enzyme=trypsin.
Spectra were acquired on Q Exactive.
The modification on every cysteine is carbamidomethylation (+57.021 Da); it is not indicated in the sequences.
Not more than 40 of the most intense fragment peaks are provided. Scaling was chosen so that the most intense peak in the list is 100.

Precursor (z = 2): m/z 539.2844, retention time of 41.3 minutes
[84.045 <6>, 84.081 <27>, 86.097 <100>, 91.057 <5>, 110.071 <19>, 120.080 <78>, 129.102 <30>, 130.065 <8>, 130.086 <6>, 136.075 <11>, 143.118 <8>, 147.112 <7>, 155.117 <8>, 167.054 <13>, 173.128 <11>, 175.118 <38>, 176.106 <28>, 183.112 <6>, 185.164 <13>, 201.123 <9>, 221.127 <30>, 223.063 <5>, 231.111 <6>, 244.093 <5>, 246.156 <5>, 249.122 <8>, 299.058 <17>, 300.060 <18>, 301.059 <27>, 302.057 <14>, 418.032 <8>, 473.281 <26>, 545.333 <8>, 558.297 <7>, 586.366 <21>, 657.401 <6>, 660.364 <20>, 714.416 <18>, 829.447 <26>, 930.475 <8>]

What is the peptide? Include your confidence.
FTDGALGAVAR 99%

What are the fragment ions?
y1 (175.118); y2 (246.156); y5 (473.281); y6 (586.366); y7 (657.401); y8 (714.416); y9 (829.447); b2 (249.122); b2-H2O (231.111); a2 (221.127); int(DGA) (244.093); immonium L/I (86.097); immonium F (120.080)